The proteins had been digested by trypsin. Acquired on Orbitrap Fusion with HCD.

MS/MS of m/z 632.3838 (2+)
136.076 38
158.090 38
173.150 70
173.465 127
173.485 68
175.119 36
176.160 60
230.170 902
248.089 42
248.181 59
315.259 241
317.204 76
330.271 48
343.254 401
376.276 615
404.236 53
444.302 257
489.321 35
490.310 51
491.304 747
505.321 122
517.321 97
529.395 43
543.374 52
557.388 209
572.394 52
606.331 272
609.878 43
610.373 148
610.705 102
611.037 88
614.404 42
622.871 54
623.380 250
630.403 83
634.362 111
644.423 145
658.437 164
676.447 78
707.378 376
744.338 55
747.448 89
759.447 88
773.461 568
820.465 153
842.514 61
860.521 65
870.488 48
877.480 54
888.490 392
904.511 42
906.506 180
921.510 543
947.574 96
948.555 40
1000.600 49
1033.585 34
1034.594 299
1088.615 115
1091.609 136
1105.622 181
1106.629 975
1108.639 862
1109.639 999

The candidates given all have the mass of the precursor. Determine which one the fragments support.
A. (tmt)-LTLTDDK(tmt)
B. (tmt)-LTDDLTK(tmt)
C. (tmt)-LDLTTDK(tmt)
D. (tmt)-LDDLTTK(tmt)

A, which is (tmt)-LTLTDDK(tmt). Tally of matched b and y ions: 12 for A, 6 for B, 6 for C and 4 for D.

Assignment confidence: very strong
Labelled peaks: 230.170: intact tag, 315.259: a1, 343.254: b1, 376.276: y1, 444.302: b2, 491.304: y2, 529.395: a3, 557.388: b3, 606.331: y3, 623.380: parent-H2O++, 658.437: b4, 707.378: y4, 773.461: b5, 820.465: y5, 888.490: b6, 921.510: y6